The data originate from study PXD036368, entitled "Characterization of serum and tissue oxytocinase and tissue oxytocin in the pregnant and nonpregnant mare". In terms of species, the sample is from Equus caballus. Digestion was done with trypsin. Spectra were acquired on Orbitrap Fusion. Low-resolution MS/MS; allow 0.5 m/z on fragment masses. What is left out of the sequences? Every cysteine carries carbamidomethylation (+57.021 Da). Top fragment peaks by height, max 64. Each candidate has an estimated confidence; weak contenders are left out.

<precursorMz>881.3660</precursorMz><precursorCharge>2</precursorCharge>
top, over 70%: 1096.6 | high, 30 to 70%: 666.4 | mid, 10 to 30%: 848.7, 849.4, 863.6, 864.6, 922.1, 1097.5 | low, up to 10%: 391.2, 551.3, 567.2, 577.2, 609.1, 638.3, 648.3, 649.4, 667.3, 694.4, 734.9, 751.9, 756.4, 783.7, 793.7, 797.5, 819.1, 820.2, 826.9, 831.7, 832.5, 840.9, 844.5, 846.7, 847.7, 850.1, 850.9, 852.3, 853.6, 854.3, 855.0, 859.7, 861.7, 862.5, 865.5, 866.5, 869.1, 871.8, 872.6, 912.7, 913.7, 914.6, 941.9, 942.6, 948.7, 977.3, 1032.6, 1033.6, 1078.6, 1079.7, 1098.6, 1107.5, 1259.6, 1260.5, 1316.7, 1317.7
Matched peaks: y4 (551.3) | y6 (797.5) | y9 (1096.6) | y10 (1259.6) | y11 (1316.7) | b6 (666.4) | y9-H2O (1078.6) | b6-H2O (648.3) | b8-H2O (832.5) | a6 (638.3) | p-H2O²⁺ (872.6) | b6-H2O isotope (649.4) | b6 isotope (667.3) | y9 isotope (1097.5) | y10 isotope (1260.5) | y11 isotope (1317.7)
Peptide matches: {"VCDAGYPSDM[Oxidation]VM[Oxidation]QTR": "very strong"}
Calculated monoisotopic mass: 1760.7168 Da
Precursor mass error: +0.4 ppm
Intensity explained: 48%
Bonds covered: 5 of 14
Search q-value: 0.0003
Organism: Equus caballus